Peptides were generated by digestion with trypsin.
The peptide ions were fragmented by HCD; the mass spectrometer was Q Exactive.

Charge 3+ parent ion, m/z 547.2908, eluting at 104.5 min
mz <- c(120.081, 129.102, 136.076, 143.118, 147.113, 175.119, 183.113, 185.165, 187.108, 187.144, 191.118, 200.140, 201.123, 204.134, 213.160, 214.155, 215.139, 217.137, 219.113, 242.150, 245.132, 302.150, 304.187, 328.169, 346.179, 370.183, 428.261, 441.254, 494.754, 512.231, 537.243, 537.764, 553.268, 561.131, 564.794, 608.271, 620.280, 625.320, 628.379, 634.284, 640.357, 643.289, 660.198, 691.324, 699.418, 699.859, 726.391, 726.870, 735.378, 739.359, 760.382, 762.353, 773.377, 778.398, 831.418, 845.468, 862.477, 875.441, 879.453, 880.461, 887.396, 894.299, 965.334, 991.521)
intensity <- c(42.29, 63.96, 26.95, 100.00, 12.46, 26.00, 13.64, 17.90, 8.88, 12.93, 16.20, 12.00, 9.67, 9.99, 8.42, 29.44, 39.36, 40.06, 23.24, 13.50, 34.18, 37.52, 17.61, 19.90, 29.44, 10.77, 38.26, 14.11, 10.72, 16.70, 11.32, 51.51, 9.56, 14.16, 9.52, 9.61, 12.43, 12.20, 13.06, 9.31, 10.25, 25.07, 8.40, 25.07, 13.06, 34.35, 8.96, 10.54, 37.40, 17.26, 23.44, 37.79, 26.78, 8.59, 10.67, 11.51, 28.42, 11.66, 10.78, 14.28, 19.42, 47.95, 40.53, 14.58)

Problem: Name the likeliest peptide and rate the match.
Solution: [Carbamidomethyl]-IAGVNHEYATVPGVR
Chance of being right: 85%

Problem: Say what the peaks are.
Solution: 136.076 Y immonium, 143.118 a1, 175.119 y1, 214.155 a2, 242.150 b2, 428.261 y4, 564.794 y10^2, 628.379 y6, 699.418 y7, 699.859 y13^2, 726.870 y14-17^2, 735.378 y14^2, 862.477 y8, 991.521 y9

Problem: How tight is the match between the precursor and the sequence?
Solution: Error in ppm: +1.7 (calculated m/z 547.2899).